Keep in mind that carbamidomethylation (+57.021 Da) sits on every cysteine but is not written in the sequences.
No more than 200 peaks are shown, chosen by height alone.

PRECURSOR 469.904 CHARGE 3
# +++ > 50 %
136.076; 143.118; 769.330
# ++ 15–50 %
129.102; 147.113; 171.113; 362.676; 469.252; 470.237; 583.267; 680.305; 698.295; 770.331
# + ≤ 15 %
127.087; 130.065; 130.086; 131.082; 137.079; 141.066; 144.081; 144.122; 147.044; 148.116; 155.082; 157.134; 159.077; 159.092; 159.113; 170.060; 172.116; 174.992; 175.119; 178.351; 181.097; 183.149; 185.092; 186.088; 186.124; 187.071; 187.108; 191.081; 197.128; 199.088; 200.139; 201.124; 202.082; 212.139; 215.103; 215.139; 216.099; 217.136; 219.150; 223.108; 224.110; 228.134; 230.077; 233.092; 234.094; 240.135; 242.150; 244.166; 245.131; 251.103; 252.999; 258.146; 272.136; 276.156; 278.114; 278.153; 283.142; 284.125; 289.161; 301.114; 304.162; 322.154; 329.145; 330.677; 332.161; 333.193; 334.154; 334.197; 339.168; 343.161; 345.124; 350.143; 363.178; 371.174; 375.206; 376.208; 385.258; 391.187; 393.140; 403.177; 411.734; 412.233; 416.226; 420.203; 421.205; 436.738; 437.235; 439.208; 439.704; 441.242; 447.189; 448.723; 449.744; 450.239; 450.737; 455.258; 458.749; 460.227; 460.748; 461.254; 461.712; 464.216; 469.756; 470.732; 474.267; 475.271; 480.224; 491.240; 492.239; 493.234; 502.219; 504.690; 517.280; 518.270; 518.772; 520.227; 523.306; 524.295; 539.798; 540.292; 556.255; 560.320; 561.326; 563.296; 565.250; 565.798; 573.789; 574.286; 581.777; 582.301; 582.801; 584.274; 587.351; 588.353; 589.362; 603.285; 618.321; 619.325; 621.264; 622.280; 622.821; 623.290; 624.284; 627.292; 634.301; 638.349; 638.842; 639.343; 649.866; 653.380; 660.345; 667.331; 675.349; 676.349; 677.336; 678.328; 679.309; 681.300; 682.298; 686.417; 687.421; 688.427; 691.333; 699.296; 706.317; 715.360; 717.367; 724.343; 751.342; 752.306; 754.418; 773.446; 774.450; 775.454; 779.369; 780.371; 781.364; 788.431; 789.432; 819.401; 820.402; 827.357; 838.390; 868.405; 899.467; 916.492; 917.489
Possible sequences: {"YNDVQLDGKPMK": "99%"}
Calculated monoisotopic mass: 1406.6864 Da | Explained intensity: 19% | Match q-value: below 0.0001 | Measured neutral mass: 1406.690 Da | Order not shown by the fragments: G8-K9
Peak annotations: imm Y 136.08 | y1-H2O 129.10 | y1 147.11 | y3 375.21 | y6 675.35 | y7 788.43 | imm Y+i 137.08 | y1-NH3 130.09 | y5 560.32 | y8-NH3²⁺ 450.24 | y8-NH3 899.47 | b3 393.14 | y7+i 789.43 | b2 278.11 | y8 916.49 | y6+i 676.35 | y8-H2O²⁺ 449.74 | y10²⁺ 565.80 | y8-NH3²⁺+i 450.74 | y11²⁺ 622.82 | y2 278.15 | y3+i 376.21 | y8²⁺ 458.75 | y8+i 917.49 | y5+i 561.33 | y1+i 148.12
Looks chimeric with: GTVGMAGMGR [z=2] - b2 159.08 | y1 175.12 | b3 258.15 | y3 363.18 | y4 420.20 | y5 491.24 | y6 622.28

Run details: Material from Arabidopsis thaliana was analysed. Experimental condition: material: whole seedlings; time: 11 days old. Digestion was done with trypsin. The peptide ions were fragmented by HCD; the mass spectrometer was Orbitrap Fusion Lumos.